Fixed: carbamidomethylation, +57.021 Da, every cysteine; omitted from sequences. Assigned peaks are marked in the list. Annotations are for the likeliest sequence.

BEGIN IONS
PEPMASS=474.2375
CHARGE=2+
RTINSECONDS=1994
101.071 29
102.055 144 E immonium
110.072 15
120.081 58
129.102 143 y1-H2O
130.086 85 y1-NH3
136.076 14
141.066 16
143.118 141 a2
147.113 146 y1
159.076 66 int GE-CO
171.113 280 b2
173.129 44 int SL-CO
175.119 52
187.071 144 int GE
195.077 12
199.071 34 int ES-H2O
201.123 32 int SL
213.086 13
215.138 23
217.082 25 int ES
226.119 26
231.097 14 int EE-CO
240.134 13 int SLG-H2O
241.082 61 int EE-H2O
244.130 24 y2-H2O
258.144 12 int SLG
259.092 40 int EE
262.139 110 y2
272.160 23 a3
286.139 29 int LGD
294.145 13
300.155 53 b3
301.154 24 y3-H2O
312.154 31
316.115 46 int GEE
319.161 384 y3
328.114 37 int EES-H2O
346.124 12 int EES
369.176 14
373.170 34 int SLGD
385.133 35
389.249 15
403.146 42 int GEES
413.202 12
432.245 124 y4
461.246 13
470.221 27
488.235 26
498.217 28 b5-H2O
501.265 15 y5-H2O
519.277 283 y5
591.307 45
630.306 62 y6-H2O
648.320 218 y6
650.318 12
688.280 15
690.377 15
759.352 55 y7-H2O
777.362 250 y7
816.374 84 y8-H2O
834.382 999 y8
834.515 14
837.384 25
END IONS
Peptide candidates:
#1 LGEESLGDK (confidence 0.99)
Formula: C39H66N10O17
Precursor mass error: -0.3 ppm
Explained intensity: 88%
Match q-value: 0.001
Precursor neutral mass: 946.460 Da
Specificity: one end was not made by the enzyme

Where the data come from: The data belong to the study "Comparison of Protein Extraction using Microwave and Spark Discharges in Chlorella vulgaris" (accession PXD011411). Derived from Chlorella vulgaris. Sample conditions: material: whole cells; treatment: spark discharge; extract: pellet; time: directly processed. Digestion was done with trypsin. Instrument = Q Exactive; fragmentation = HCD.